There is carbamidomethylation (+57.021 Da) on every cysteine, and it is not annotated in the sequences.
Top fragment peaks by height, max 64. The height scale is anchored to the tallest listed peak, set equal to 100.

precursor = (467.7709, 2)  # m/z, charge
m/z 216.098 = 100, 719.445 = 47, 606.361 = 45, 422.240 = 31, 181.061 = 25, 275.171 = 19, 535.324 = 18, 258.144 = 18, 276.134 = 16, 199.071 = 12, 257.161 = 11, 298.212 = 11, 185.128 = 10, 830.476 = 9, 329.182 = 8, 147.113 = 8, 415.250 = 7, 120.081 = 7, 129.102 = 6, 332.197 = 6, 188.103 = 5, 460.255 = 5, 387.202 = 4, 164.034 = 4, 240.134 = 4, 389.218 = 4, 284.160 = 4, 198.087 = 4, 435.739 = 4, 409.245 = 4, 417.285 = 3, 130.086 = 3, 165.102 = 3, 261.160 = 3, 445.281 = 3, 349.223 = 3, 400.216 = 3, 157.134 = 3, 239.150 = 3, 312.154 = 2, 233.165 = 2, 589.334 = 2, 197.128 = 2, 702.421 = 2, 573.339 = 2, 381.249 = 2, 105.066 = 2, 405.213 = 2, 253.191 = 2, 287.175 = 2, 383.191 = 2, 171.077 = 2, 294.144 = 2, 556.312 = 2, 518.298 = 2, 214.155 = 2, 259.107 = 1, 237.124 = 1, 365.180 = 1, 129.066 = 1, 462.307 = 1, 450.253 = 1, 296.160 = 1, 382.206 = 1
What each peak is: [(147.113, "y1"), (275.171, "y2"), (422.240, "y3"), (535.324, "y4"), (606.361, "y5"), (719.445, "y6"), (216.098, "b2"), (329.182, "b3"), (400.216, "b4"), (129.102, "y1-H2O"), (130.086, "y1-NH3"), (257.161, "y2-H2O"), (258.144, "y2-NH3"), (405.213, "y3-NH3"), (518.298, "y4-NH3"), (589.334, "y5-NH3"), (702.421, "y6-NH3"), (830.476, "y7-NH3"), (198.087, "b2-H2O"), (199.071, "b2-NH3"), (312.154, "b3-NH3"), (382.206, "b4-H2O"), (383.191, "b4-NH3"), (188.103, "a2"), (157.134, "int(IA-CO)"), (185.128, "int(IA)"), (233.165, "int(LF-CO)"), (261.160, "int(LF)"), (276.134, "int(FQ)"), (298.212, "int(IAL)"), (332.197, "int(ALF)"), (389.218, "int(LFQ)"), (445.281, "int(IALF)"), (460.255, "int(ALFQ)"), (120.081, "immonium F")]
Best hit: SQIALFQK (99%)
Formula: C43H71N11O12
Theoretical neutral mass: 933.5284 Da
Share of listed intensity explained: 82%
Bond coverage: 6 of 7
Neutral mass: 933.527 Da

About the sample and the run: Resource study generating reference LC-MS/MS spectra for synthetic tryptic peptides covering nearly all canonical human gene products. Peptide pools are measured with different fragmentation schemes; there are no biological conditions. Recorded for this sample: run type: standard. The technique used to fragment the peptides was HCD. No biological sample was used; the peptides were synthesised.